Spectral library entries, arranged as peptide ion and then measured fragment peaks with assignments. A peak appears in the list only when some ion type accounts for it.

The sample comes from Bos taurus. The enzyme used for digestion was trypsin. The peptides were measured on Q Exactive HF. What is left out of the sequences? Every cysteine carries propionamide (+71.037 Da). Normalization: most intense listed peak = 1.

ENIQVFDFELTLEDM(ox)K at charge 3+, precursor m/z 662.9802
{147.113, 0.35} y_1
{226.082, 0.34} b_2-18
{230.150, 0.26} y_2-64
{244.091, 0.49} b_2
{277.118, 0.28} y_2-17
{294.147, 1.00} y_2
{339.165, 0.47} b_3-18
{345.176, 0.18} y_3-64
{356.191, 0.12} int(NIQ)
{357.175, 0.19} b_3
{362.169, 0.14} int(VFD)
{392.149, 0.14} y_3-17
{409.175, 0.41} y_3
{467.226, 0.53} b_4-18
{474.217, 0.13} y_4-64
{485.237, 0.22} b_4
{490.230, 0.19} int(QVFD)
{520.206, 0.12} y_4-18
{538.212, 0.62} y_4
{566.292, 0.26} b_5-18
{567.281, 0.27} b_5-17
{584.303, 0.37} b_5
{587.304, 0.48} y_5-64
{651.300, 0.77} y_5
{688.350, 0.71} y_6-64
{731.372, 0.12} b_6
{752.346, 0.92} y_6
{846.393, 0.23} b_7
{847.411, 0.15} y_7-18
{865.429, 0.43} y_7
{976.452, 0.20} b_8-17
{993.466, 0.16} b_8
{994.477, 0.20} y_8
{1122.500, 0.17} b_9
Est. probability: 90%

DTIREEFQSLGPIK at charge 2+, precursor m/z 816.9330
{120.081, 0.19} F immonium
{129.102, 0.57} y_1-18
{130.086, 0.29} y_1-17
{147.113, 0.67} y_1
{155.081, 0.27} int(GP)
{183.149, 0.67} int(PI-28)
{211.144, 0.37} int(PI)
{260.196, 0.13} y_2
{357.249, 0.54} y_3
{414.271, 1.00} y_4
{527.354, 0.22} y_5
{544.746, 0.12} b_9-18^2
{553.760, 0.13} b_9^2
{614.389, 0.20} y_6
{744.356, 0.15} b_6
{759.420, 0.92} y_13^2
{807.926, 0.32} precursor-18^2
{808.419, 0.54} precursor-17^2
{891.420, 0.16} b_7
{1019.490, 0.30} b_8
{1106.508, 0.40} b_9
{1191.603, 0.34} a_10
{1219.594, 0.61} b_10
{1276.627, 0.91} b_11
{1458.761, 0.14} a_13
{1486.763, 0.27} b_13
Est. probability: 99%

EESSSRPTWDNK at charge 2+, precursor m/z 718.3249
{129.103, 0.62} y_1-18
{130.086, 0.23} y_1-17
{147.113, 0.24} y_1
{231.097, 0.24} a_2
{241.081, 0.11} b_2-18
{244.128, 0.15} y_2-17
{261.156, 1.00} y_2
{376.179, 0.20} y_3
{562.261, 0.15} y_4
{589.280, 0.14} y_10^2
{653.801, 0.19} y_11^2
{676.290, 0.14} b_6
{709.326, 0.57} precursor-18^2
{709.819, 0.42} precursor-17^2
{874.383, 0.13} b_8
{1157.486, 0.23} b_10-18
{1175.496, 0.63} b_10
Est. probability: 99%

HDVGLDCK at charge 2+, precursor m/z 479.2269
{72.081, 0.27} V immonium
{84.081, 0.26} K-17 immonium
{86.097, 0.95} L/I immonium
{88.040, 0.08} D immonium
{110.072, 1.00} H immonium
{129.103, 0.31} y_1-18
{130.086, 0.11} y_1-17
{147.113, 0.21} y_1
{253.093, 0.61} b_2
{304.132, 0.07} y_2-17
{321.158, 0.60} y_2
{334.150, 0.10} b_3-18
{606.289, 0.14} y_5
{637.290, 0.18} b_6
{705.358, 0.11} y_6
{820.394, 0.09} y_7
Est. probability: 99%

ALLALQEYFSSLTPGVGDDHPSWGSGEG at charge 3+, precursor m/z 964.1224
{205.082, 0.05} y_2
{215.139, 0.04} int(LT)
{242.149, 0.05} int(LQ)
{254.150, 0.10} int(PGV)
{256.129, 0.04} int(TPG)
{258.109, 0.07} int(QE)
{262.103, 0.08} y_3
{274.103, 0.05} int(SGE)
{298.213, 0.39} b_3
{313.186, 0.05} int(ALQ)
{331.125, 0.10} y_4-18
{341.255, 0.10} a_4
{369.249, 0.45} b_4
{388.146, 0.06} y_5-18
{389.204, 0.05} int(SSLT)
{406.155, 0.10} y_5
{421.173, 0.07} int(QEY)
{426.198, 0.11} int(PGVGD)
{442.230, 0.06} int(ALQE)
{454.339, 0.08} a_5
{482.333, 0.18} b_5
{541.225, 0.06} int(PGVGDD)
{592.231, 0.10} y_6
{610.395, 0.09} b_6
{718.302, 0.05} y_15-18^2
{727.302, 0.62} y_15^2
{739.434, 0.18} b_7
{776.320, 0.44} y_8
{895.365, 0.05} y_9-18
{902.500, 0.24} b_8
{913.372, 0.13} y_9
{1028.407, 0.12} y_10
{1049.556, 0.12} b_9
{1118.580, 0.05} b_10-18
{1119.582, 0.05} b_10-17
{1125.425, 0.07} y_11-18
{1136.602, 0.04} b_10
{1137.598, 0.05} b_10 13C
{1143.426, 0.05} y_11
{1200.452, 0.40} y_12
{1205.621, 0.11} b_11-18
{1206.602, 0.06} b_11-17
{1281.519, 0.04} y_13-18
{1299.527, 0.05} y_13
{1356.546, 0.18} y_14
{1435.578, 0.10} y_15-18
{1436.582, 0.11} y_15-18 13C
{1453.597, 1.00} y_15
{1554.639, 0.09} y_16
Est. probability: 99%

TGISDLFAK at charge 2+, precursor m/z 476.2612
{74.060, 0.33} a_1
{84.081, 0.02} K-17 immonium
{86.097, 1.00} L/I immonium
{120.081, 0.04} F immonium
{129.102, 0.04} y_1-18
{130.086, 0.02} y_1-17
{131.082, 0.13} a_2
{143.118, 0.07} int(GI-28)
{147.113, 0.06} y_1
{159.076, 0.23} b_2
{171.113, 0.02} int(GI)
{200.139, 0.02} y_2-18
{201.124, 0.03} y_2-17
{218.149, 0.10} y_2
{244.165, 0.01} a_3
{254.150, 0.01} b_3-18
{272.159, 0.04} b_3
{316.150, 0.08} int(ISD)
{365.218, 0.09} y_3
{397.229, 0.01} y_7^2
{463.219, 0.03} int(SDLF)
{467.256, 0.02} precursor-18^2
{478.301, 0.09} y_4
{593.329, 0.06} y_5
{680.360, 0.37} y_6
{793.446, 0.08} y_7
{850.465, 0.08} y_8
Est. probability: 99%